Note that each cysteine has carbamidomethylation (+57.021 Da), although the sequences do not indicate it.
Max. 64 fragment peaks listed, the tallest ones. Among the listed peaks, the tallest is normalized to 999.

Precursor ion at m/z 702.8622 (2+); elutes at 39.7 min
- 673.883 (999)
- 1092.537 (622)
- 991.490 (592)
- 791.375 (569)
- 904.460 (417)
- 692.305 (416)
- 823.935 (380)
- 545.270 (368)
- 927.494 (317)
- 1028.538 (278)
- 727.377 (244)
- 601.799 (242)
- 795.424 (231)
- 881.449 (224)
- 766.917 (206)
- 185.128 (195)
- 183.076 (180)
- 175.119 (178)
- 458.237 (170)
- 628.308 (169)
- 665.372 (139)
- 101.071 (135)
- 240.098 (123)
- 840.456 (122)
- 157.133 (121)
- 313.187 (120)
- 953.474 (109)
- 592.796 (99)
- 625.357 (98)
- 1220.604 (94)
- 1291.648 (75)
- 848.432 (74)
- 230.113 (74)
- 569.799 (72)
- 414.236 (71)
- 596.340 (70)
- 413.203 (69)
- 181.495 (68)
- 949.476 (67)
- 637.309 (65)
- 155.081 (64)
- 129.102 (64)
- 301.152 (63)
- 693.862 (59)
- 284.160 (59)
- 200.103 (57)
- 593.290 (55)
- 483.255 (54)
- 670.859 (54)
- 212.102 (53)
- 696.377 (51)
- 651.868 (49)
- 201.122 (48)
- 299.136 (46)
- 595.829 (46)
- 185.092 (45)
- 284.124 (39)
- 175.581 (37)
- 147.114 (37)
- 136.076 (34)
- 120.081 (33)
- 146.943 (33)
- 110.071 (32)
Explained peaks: 101.071 imm(Q); 157.133 a2; 175.119 y1; 185.092 int(SP); 185.128 b2; 200.103 int(AQ); 201.122 int(SL); 212.102 int(QT-H2O); 230.113 int(QT); 284.124 int(PAD); 301.152 int(AQT); 313.187 b3; 414.236 b4; 458.237 y4; 483.255 b5-H2O; 545.270 y5; 596.340 b6-H2O; 601.799 y11-H2O²⁺; 628.308 y6-CH4SO; 670.859 p-CH4SO²⁺; 692.305 y6; 693.862 p-H2O²⁺; 727.377 y7-CH4SO; 791.375 y7; 840.456 y8-CH4SO; 904.460 y8; 927.494 y9-CH4SO; 991.490 y9; 1028.538 y10-CH4SO; 1092.537 y10; 1220.604 y11
First choice: LAQTSLVM[+15.9949]SPADR
Certainty: 0.99
Calculated mass: 1403.7079 Da
Matched intensity: 61%
Backbone bonds with an ion: 9 of 12
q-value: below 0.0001
Source protein: Transmembrane protein (TGME49_232020, S8GAT4)
Protein positions: 1100-1112
Neutral mass: 1403.710 Da

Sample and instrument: The sample derives from Toxoplasma gondii ME49. Sample conditions: strain: ME49; extract: in-gel tryptic digest. Protein digestion was performed with trypsin. The experiment used Orbitrap Eclipse as its mass spectrometer.